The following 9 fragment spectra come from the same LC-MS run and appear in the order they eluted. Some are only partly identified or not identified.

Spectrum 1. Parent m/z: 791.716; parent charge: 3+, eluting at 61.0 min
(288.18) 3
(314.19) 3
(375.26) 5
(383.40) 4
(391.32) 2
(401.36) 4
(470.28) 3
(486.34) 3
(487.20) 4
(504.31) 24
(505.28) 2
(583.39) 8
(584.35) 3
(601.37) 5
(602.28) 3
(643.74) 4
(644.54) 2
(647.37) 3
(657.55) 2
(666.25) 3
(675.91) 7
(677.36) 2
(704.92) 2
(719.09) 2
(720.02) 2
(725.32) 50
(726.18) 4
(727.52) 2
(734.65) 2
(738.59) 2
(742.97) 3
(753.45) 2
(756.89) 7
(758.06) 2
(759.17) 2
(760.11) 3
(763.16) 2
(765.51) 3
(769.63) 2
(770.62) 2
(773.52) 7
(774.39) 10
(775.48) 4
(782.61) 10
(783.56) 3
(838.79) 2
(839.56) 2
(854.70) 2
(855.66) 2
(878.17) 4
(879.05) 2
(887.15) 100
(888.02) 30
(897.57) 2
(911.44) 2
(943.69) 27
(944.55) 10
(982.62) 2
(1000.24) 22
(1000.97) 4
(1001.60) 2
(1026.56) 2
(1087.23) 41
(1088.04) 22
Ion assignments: y10(2+) at 504.31, y18(2+) at 887.15, y19(2+) at 943.69, y20(2+) at 1000.24, y21(2+) at 1087.23, y21(3+) at 725.32, b3 at 375.26, b5 at 601.37, b4-18 at 470.28, b5-18 at 583.39, b5-18+i at 584.35, b5+i at 602.28
Peptide candidates:
#1 TVC(pam)LIPTSAHGTNPASAQM(ox)AGMK, probability 0.25
#2 TVC(pam)LIPTSAHGTNPASAQMAGM(ox)K, probability 0.15
These differ only in where the modification sits.
Measured neutral mass: 2372.126 Da

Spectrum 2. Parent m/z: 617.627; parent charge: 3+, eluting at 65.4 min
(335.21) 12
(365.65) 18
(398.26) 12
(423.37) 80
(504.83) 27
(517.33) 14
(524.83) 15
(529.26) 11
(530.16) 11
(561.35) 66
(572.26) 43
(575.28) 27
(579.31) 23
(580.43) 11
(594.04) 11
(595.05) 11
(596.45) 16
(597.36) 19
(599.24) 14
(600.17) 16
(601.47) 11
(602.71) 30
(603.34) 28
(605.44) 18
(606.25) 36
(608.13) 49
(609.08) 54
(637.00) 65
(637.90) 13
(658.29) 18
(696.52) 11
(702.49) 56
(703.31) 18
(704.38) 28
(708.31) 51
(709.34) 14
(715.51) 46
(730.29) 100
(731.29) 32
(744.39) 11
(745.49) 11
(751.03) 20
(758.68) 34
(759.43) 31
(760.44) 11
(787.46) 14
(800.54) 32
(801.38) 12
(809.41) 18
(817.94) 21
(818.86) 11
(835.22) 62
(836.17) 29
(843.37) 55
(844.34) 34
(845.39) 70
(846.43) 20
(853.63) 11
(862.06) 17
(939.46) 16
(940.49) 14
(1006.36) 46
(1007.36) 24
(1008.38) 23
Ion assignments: y3 at 335.21, y5 at 579.31, y6 at 708.31, y7 at 845.39, y7(2+) at 423.37, y8(2+) at 504.83, y9(2+) at 561.35, y12(2+) at 704.38, b6 at 730.29, b6(2+) at 365.65, b7 at 843.37, b8 at 1006.36, b9(2+) at 572.26, b10(2+) at 637.00, b11(2+) at 702.49, b12(2+) at 758.68, b13(2+) at 809.41, y5+i at 580.43, y6+i at 709.34, b6+i at 731.29, b7+i at 844.34, y7+i at 846.43, b8+i at 1007.36
Peptide candidates:
#1 (cam)-TREGNDLYHEMITSK, probability 0.60
Measured neutral mass: 1849.859 Da

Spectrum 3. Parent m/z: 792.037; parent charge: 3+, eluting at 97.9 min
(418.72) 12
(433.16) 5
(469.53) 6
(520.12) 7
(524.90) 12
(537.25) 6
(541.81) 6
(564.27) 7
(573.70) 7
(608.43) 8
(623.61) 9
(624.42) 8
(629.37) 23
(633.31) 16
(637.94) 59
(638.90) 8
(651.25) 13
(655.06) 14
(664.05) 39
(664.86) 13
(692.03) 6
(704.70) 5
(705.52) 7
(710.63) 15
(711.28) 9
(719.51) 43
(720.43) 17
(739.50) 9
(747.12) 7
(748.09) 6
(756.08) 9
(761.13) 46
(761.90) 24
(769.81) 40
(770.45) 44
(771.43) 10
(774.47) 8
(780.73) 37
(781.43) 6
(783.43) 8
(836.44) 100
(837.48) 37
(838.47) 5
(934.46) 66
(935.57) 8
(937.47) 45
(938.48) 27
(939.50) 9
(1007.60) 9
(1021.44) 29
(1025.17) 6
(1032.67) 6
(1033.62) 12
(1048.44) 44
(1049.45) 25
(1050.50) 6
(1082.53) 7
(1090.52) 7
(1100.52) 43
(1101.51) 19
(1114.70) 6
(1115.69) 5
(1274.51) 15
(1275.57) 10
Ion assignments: y4 at 537.25, y6 at 739.50, y7 at 836.44, y7(2+) at 418.72, y8 at 937.47, y9 at 1100.52, y11(2+) at 664.05, b7 at 934.46, b8 at 1048.44, b8(2+) at 524.90, b10 at 1274.51, b10(2+) at 637.94, b11(2+) at 719.51, b12(2+) at 769.81, b18(2+) at 1114.70, y9-18 at 1082.53, y9-18(2+) at 541.81, y17-18(2+) at 1007.60, b9-18(2+) at 564.27, y18(3+) or b11-17(2+) at 711.28, y7+i at 837.48, b7+i at 935.57, y8+i at 938.48, b8+i at 1049.45, y9+i at 1101.51, b10+i at 1275.57
Peptide candidates:
#1 (cam)-WVHPEIDNPEYTPDSNLYK, probability 0.55
Measured neutral mass: 2373.089 Da

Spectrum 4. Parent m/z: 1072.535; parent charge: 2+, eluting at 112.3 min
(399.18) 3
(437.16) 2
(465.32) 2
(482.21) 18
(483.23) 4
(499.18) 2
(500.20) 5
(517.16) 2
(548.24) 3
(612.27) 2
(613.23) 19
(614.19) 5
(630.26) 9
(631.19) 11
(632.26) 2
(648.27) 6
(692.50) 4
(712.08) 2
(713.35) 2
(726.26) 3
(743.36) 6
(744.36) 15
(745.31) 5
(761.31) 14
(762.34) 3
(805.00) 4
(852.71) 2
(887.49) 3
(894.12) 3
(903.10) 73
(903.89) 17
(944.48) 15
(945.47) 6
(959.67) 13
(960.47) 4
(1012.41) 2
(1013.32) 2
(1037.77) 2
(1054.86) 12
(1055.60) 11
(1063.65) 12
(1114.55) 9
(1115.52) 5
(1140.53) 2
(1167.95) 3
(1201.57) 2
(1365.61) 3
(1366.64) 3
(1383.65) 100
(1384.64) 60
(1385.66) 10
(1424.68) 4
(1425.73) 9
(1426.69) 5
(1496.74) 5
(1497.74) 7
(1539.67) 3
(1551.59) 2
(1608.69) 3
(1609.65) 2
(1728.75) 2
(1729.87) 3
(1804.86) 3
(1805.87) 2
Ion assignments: y5 at 548.24, y9 at 944.48, y11 at 1114.55, y14 at 1383.65, y14(2+) at 692.50, y15 at 1496.74, b4 at 517.16, b5 at 648.27, b6 at 761.31, y14-18 at 1365.61, b3-17 at 399.18, b4-18 at 499.18, b4-17 at 500.20, b5-18 at 630.26, b5-17 at 631.19, b6-18 at 743.36, b6-17 at 744.36, b9-18 at 1012.41, parent-18(2+) at 1063.65, b5-17+i at 632.26, b6-17+i at 745.31, b6+i at 762.34, y9+i at 945.47, y11+i at 1115.52, y14+i at 1384.64
Peptide candidates:
#1 (cam)-QMVTMIPGDGIGPEISQSVK, probability 0.35
Measured neutral mass: 2143.055 Da

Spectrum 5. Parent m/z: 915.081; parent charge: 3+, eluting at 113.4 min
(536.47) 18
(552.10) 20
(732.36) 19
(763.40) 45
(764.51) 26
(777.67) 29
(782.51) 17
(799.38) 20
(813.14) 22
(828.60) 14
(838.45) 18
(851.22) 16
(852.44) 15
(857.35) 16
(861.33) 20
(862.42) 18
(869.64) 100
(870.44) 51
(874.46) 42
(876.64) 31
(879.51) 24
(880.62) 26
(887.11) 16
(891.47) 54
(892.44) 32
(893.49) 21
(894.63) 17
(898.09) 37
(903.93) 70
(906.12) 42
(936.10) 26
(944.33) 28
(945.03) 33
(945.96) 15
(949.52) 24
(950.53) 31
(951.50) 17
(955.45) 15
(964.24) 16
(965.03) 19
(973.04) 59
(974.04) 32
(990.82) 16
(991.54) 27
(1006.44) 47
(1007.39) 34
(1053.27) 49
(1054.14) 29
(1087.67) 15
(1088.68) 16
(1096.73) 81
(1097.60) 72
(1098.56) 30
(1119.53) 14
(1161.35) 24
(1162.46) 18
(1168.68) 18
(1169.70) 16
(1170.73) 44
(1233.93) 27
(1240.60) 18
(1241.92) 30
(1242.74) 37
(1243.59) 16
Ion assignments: y6 at 763.40, y8 at 891.47, y9 at 1006.44, y10 at 1119.53, y17(2+) at 944.33, y18(2+) at 973.04, y19(2+) at 1053.27, y20(2+) at 1096.73, b5 at 552.10, b7 at 799.38, b15(2+) at 813.14, b16(2+) at 869.64, b18(2+) at 955.45, b23(2+) at 1241.92, b8-18 or y15-18(2+) at 838.45, y6+i at 764.51, y8+i at 892.44, y9+i at 1007.39
Peptide candidates:
#1 TFGVFSC(cam)GPPNMTNNLDGAC(pam)TNLNK, probability 0.35
Measured neutral mass: 2742.221 Da

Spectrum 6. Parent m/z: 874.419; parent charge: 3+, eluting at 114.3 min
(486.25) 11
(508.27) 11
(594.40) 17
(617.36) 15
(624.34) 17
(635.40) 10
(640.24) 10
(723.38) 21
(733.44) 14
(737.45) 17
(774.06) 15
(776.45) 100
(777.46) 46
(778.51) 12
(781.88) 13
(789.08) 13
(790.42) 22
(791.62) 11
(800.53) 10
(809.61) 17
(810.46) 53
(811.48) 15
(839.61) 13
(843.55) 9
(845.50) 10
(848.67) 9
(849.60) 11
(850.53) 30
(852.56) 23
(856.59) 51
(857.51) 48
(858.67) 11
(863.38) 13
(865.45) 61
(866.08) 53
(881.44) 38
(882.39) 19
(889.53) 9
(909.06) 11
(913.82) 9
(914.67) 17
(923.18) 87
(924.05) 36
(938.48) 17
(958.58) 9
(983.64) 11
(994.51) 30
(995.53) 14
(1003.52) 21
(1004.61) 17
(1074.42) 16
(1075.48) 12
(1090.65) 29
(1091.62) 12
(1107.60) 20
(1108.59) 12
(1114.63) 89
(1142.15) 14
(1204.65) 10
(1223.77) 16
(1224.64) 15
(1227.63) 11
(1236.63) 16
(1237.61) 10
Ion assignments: y6 at 776.45, y7 at 889.53, y11(2+) at 640.24, b14(2+) at 774.06, b15(2+) at 809.61, b17(2+) at 923.18, y10-18 at 1204.65, y6+i at 777.46
Peptide candidates:
#1 YGESTKELDGYVGFAN(deam)LPNQVYR, probability 0.30
#2 YGESTKELDGYVGFANLPN(deam)QVYR, probability 0.15
#3 YGESTKELDGYVGFANLPNQVYR at M+1, probability 0.05
#4 YGESTKELDGYVGFANLPNQ(deam)VYR, probability 0.05
Measured neutral mass: 2620.235 Da

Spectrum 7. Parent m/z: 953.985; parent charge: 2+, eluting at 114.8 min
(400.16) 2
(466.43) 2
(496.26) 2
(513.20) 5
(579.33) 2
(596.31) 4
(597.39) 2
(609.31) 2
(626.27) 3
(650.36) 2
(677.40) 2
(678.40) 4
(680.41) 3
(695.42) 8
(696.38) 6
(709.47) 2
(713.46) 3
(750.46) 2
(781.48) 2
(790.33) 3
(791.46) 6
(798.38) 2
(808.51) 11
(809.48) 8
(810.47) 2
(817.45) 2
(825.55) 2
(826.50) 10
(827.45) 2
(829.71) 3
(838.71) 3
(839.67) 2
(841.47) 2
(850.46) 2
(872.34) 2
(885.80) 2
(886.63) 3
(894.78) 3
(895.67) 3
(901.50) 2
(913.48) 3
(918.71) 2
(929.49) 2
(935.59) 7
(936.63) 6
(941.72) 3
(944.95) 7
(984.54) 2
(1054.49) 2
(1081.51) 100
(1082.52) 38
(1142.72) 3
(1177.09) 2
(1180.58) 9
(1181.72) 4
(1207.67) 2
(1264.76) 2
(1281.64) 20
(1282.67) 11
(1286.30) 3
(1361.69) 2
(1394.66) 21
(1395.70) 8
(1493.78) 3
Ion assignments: y6 at 750.46, y7 at 913.48, y9 at 1081.51, y10 at 1180.58, y11 at 1281.64, y12 at 1394.66, y13 at 1493.78, b5 at 513.20, b6 at 626.27, b8 at 826.50, b5-17 at 496.26, b6-17 at 609.31, b7-18 at 709.47, b8-18 at 808.51, parent-18(2+) at 944.95, b8+i at 827.45, y9+i at 1082.52, y10+i at 1181.72, y11+i at 1282.67, y12+i at 1395.70
Peptide candidates:
#1 IN(deam)NAVITVPAYFNDAQR, probability 0.70
#2 INN(deam)AVITVPAYFNDAQR, probability 0.30
These differ only in where the modification sits.
Measured neutral mass: 1905.955 Da

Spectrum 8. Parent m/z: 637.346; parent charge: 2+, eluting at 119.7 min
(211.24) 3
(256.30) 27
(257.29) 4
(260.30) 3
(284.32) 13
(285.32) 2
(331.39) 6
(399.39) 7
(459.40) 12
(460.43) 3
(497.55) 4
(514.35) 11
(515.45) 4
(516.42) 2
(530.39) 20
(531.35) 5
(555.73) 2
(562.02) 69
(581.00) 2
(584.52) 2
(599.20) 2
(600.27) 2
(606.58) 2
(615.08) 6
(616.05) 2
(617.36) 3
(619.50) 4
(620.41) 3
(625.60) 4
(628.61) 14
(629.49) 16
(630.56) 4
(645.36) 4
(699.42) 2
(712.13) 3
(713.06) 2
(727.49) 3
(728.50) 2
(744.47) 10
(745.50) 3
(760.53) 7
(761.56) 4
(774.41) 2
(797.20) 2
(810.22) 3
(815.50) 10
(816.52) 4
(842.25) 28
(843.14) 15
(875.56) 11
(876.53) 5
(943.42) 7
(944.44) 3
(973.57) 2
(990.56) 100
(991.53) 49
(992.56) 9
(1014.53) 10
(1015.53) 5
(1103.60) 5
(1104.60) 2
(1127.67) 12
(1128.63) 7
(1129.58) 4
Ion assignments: y2 at 260.30, y3 at 331.39, y4 at 459.40, y5 at 530.39, y6 at 629.49, y7 at 760.53, y8 at 875.56, y9 at 990.56, y10 at 1103.60, b2 at 284.32, b3 at 399.39, b4 at 514.35, b5 at 645.36, b6 at 744.47, b7 at 815.50, b8 at 943.42, b9 at 1014.53, b10 at 1127.67, y9-17 at 973.57, a2 at 256.30, a5 at 617.36, parent-18(2+) at 628.61, y4+i at 460.43, b4+i at 515.45, y5+i at 531.35, y6+i at 630.56, b6+i at 745.50, y7+i at 761.56, b7+i at 816.52, y8+i at 876.53, b8+i at 944.44, y9+i at 991.53, b9+i at 1015.53, y10+i at 1104.60, b10+i at 1128.63
Peptide candidates:
#1 (cam)-LIDDMVAQALK, probability 0.70
Measured neutral mass: 1272.677 Da

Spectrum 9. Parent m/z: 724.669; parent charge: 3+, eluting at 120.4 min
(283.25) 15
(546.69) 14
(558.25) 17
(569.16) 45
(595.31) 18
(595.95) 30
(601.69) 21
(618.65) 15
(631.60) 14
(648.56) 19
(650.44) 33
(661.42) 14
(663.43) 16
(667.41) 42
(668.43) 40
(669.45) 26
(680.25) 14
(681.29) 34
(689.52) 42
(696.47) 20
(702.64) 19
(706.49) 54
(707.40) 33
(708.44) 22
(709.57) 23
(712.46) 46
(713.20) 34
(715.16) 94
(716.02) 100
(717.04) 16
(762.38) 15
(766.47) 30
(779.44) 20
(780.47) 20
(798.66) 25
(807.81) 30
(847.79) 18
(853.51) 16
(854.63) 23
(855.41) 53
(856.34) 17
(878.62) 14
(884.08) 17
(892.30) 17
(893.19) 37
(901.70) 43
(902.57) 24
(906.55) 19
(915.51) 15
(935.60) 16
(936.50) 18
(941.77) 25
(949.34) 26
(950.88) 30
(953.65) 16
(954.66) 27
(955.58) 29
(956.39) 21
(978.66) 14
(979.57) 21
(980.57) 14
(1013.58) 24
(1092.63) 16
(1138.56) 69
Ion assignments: y6 at 681.29, y7 at 855.41, y14(2+) at 807.81, y16(2+) at 915.51, y17(2+) at 950.88, b6 at 558.25, b19(2+) at 1013.58, b13-18(2+) at 650.44, y7+i at 856.34
Peptide candidates:
#1 DGVASQPDSVFTIC(pam)GDTFNK, probability 0.40
Measured neutral mass: 2170.985 Da

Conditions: The biological material was derived from Magallana gigas. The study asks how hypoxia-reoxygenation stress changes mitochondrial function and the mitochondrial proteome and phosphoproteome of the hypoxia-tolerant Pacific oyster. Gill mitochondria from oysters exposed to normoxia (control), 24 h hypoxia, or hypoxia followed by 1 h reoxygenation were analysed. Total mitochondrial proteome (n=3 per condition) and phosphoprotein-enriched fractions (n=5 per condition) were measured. Sample conditions: material: gill mitochondria; extract: phosphoprotein-enriched mitochondrial proteins. Proteins were proteolysed with trypsin. Acquired with CID fragmentation. Fragment tolerance: 0.5 m/z.